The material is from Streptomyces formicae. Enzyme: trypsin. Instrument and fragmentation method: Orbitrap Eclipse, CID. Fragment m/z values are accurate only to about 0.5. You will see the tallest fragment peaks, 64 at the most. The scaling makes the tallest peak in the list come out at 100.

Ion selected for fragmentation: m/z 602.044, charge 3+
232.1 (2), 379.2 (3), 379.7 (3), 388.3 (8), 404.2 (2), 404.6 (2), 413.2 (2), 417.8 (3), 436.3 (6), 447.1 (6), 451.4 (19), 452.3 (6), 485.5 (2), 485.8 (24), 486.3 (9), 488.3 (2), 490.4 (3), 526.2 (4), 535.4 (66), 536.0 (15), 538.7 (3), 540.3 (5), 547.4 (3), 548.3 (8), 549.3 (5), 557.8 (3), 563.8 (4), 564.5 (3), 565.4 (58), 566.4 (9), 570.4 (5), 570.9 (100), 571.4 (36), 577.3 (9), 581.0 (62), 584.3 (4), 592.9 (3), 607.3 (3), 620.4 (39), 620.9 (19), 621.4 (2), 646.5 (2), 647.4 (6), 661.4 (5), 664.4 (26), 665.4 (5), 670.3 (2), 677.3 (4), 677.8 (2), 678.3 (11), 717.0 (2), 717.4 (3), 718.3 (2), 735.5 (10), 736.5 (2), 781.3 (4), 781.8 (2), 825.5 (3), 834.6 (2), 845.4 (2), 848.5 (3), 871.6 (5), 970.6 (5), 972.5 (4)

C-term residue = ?
Residue: lysine (K).

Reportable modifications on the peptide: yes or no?
Yes. On the peptide: a TMTpro tag on the N-terminus and a TMTpro tag on K12.

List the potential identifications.
(tmtpro)-AADVPIVVAVNK(tmtpro)
Conf.: confident

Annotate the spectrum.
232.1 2 ?
379.2 3 ?
379.7 3 ?
388.3 8 ?
404.2 2 ?
404.6 2 ?
413.2 2 ?
417.8 3 y5++
436.3 6 b6++
447.1 6 ?
451.4 19 y1
452.3 6 y1 M+1
485.5 2 ?
485.8 24 b7++
486.3 9 ?
488.3 2 ?
490.4 3 ?
526.2 4 ?
535.4 66 b8++
536.0 15 ?
538.7 3 ?
540.3 5 ?
547.4 3 y2-H2O
548.3 8 y2-NH3
549.3 5 ?
557.8 3 ?
563.8 4 ?
564.5 3 ?
565.4 58 y2
566.4 9 y2 M+1
570.4 5 ?
570.9 100 b9++
571.4 36 ?
577.3 9 ?
581.0 62 ?
584.3 4 ?
592.9 3 ?
607.3 3 ?
620.4 39 b10++
620.9 19 ?
621.4 2 ?
646.5 2 y3-H2O
647.4 6 y3-NH3
661.4 5 b4
664.4 26 y3
665.4 5 y3 M+1
670.3 2 ?
677.3 4 ?
677.8 2 ?
678.3 11 ?
717.0 2 ?
717.4 3 y4-H2O
718.3 2 ?
735.5 10 y4
736.5 2 y4 M+1
781.3 4 ?
781.8 2 ?
825.5 3 ?
834.6 2 y5
845.4 2 ?
848.5 3 ?
871.6 5 b6
970.6 5 b7
972.5 4 ?